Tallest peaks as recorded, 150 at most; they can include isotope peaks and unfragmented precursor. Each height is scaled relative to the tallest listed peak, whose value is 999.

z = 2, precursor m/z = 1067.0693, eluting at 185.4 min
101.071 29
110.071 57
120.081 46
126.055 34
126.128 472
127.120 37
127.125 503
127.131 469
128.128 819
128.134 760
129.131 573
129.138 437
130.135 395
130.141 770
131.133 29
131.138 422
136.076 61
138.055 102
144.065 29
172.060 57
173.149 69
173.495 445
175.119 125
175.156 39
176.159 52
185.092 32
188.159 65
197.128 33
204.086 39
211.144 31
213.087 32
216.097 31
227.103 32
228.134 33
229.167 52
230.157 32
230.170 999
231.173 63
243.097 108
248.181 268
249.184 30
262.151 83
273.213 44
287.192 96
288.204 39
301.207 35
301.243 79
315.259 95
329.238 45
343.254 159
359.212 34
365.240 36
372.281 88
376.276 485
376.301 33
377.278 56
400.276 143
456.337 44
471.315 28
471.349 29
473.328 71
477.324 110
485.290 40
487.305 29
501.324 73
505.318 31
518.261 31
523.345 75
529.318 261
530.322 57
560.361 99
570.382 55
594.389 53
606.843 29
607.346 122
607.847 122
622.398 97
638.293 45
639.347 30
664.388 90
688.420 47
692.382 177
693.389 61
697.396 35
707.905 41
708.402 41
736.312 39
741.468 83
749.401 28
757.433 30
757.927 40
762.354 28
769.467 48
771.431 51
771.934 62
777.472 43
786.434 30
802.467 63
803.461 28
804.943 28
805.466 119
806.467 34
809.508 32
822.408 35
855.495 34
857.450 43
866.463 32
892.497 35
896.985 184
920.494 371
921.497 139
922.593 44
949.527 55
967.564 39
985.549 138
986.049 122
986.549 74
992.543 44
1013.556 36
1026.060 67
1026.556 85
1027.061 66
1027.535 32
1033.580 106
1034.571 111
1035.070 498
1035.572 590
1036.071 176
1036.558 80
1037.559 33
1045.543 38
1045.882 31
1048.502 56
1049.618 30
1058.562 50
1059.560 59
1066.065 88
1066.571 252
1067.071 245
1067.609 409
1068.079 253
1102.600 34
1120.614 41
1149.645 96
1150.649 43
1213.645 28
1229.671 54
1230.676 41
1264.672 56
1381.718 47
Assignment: [+229.1629]-GLEYLDLSFNQM[+15.9949]TK[+229.1629]
Confidence: firm
Elemental formula: C90[13C]8H155N19[15N]2O29S; Error: +0.5 ppm; Share of listed intensity explained: 64%; Bonds covered: 12 of 13; Observed mass: 2132.124 Da
Peak annotations:
101.071,Q immonium
120.081,F immonium
126.128,reporter
127.120,reporter
127.125,reporter
127.131,reporter
128.128,reporter
128.134,reporter
129.131,reporter
129.138,reporter
130.135,reporter
130.141,reporter
131.133,reporter
131.138,reporter
136.076,Y immonium
230.170,cleaved tag
231.173,cleaved tag iso1
287.192,b(1)
372.281,a(2)
376.276,y(1)
377.278,y(1) iso1
400.276,b(2)
477.324,y(2)
501.324,a(3)
529.318,b(3)
530.322,b(3) iso1
560.361,y(3)-64
664.388,a(4)
688.420,y(4)-64
692.382,b(4)
693.389,b(4) iso1
777.472,a(5)
802.467,y(5)-64
805.466,b(5)
806.467,b(5) iso1
866.463,y(5)
892.497,a(6)
920.494,b(6)
921.497,b(6) iso1
949.527,y(6)-64
1033.580,b(7)
1035.070,precursor-64(2+)
1035.572,precursor-64(2+) iso1
1036.071,precursor-64(2+) iso2
1036.558,y(7)-64
1037.559,y(7)-64 iso1
1058.562,precursor-17(2+)
1067.071,precursor(2+)
1102.600,b(8)-18
1120.614,b(8)
1149.645,y(8)-64
1150.649,y(8)-64 iso1
1213.645,y(8)
1264.672,y(9)-64
1381.718,b(10)

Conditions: The sample comes from Sus scrofa domesticus. Myocardial proteins were digested with trypsin on 30K filters and labelled with TMT10plex. Peptides were separated on a 50 cm C18 nano-column with a 300 min gradient and analysed on an Orbitrap Fusion by DDA with HCD fragmentation. Experimental condition: strain: Large White; material: myocardial tissue. The digesting enzyme was trypsin. Fragmentation was carried out by HCD, with Orbitrap Fusion as the instrument.